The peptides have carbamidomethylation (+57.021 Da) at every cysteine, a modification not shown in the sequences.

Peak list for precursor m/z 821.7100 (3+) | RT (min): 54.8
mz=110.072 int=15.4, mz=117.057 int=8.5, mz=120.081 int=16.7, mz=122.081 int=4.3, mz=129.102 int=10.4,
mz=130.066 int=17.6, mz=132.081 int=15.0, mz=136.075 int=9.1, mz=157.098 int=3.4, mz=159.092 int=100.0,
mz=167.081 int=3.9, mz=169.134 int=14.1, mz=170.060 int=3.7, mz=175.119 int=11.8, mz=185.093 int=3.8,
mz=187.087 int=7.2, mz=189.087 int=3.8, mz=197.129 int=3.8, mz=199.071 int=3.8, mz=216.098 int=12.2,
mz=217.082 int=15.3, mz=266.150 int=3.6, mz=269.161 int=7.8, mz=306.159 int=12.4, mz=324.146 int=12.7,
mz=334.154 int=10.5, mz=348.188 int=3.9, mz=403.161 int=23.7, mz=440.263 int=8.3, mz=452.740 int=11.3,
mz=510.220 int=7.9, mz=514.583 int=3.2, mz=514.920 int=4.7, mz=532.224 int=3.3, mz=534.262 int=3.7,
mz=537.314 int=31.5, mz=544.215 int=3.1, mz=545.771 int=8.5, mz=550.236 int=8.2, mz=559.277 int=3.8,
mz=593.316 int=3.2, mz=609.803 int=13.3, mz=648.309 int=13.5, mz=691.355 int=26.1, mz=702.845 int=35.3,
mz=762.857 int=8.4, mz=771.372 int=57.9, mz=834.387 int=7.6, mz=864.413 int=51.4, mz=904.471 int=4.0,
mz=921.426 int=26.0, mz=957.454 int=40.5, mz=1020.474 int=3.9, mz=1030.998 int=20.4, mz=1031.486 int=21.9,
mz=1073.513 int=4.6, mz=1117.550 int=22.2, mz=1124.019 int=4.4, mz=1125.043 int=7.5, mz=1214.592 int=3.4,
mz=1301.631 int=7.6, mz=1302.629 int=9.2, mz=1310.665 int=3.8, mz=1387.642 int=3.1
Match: SEWFWWHWQGEGRPQYQR
Assignment confidence: very high, 99%
Competing matches: none close
Monoisotopic mass: 2462.1093 Da | Share of listed intensity explained: 63% | Cleavages seen: 11 of 17 | Source protein: Tissue alpha-L-fucosidase (FUCA1, P04066) | Protein positions: 74-91 | Precursor neutral mass: 2462.108 Da | Residues whose order the peaks leave open: S1-E2, G10-E11, G12-R13, P14-Q17
Annotated peaks: y1 +R 175.12, y5 691.36, y7 +GR 904.47, y7++ 452.74, y9++ +GE 545.77, y10++ +Q 609.80, y11++ +W 702.85, y12++ +H 771.37, y13++ +W 864.41, y14++ +W 957.45, y15++ +F 1031.00, y16++ +W 1124.02, b2 +SE 217.08, b3 +W 403.16, b4 +F 550.24, y9-NH3 1073.51, y11-NH3 1387.64, y12-NH3++ 762.86, b2-H2O 199.07, b4-H2O 532.22, a2 189.09, int(WF-CO) 306.16, int(WH) 324.15, int(WF) 334.15, H immonium 110.07, F immonium 120.08, Y immonium 136.08, W immonium 159.09

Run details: The sample under study is from Homo sapiens. The peptide ions were fragmented by HCD.